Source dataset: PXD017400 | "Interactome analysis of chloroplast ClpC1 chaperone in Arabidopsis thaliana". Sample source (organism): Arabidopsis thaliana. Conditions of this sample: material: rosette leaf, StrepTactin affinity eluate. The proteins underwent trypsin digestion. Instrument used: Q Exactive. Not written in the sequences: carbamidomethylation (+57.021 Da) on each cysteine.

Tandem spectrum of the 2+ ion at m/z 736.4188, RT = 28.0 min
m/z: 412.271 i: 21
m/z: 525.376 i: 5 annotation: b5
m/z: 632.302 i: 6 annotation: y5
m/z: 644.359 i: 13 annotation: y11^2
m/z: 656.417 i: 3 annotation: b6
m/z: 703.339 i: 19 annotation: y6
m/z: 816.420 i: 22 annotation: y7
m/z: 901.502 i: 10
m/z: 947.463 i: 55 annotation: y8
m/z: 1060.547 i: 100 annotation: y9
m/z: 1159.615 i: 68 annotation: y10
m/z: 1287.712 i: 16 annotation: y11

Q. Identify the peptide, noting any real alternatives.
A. AIKVIMLAQEEAR, secure, 99%

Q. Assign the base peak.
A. At m/z 1060.547 the ion is y9, which denotes the last 9 residues (IMLAQEEAR), charge 1+.